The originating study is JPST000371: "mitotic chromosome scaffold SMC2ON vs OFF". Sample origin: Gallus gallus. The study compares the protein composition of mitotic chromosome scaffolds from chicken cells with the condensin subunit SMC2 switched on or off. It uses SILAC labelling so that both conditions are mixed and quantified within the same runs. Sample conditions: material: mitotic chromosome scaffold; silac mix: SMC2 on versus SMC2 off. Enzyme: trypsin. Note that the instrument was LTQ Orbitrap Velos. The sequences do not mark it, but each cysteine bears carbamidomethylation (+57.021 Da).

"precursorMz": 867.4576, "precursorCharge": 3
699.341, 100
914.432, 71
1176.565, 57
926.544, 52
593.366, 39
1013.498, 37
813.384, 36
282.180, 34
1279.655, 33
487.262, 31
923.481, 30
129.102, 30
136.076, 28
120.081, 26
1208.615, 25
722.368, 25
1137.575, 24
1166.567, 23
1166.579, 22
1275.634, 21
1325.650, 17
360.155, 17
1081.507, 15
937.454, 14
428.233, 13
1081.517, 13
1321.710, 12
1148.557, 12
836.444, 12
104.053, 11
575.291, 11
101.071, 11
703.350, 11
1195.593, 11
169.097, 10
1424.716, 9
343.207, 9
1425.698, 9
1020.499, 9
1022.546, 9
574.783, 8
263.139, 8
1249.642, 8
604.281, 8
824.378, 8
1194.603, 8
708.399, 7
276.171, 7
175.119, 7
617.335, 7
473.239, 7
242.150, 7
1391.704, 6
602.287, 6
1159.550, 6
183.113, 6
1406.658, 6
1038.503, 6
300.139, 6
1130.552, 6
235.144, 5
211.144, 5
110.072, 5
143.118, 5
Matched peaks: 282.180 y2 +PR(+10.01), 593.366 y5 +PTL, 708.399 y6 +D, 836.444 y7 +Q, 923.481 y8 +S, 1022.546 y9 +V, 1137.575 y10 +D, 1208.615 y11 +A, 1321.710 y12 +I, 824.378 b7, 937.454 b8 +L, 1038.503 b9 +T, 1166.567 b10 +Q, 1279.655 b11 +I, 1020.499 b9-18, 1148.557 b10-18, 574.783 b10-18^2, 101.071 imm(Q), 110.072 imm(H)
Hits:
1. ITHEVDELTQIIADVSQDPTLPR(+10.01) (near certain, 99%)
PTMs: a heavy SILAC label on R23 | Molecular formula: C106[13C]6H184N26[15N]4O40 | Calculated monoisotopic mass: 2599.3369 Da | Bonds covered: 13 of 22 | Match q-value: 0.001 | From protein: RNA polymerase II subunit I (POLR2I, A0A8V0XDJ8) | Location: 63-85 | Neutral mass: 2599.351 Da | Residues the ladder does not order: I1-E7, P19-L21, P22-R23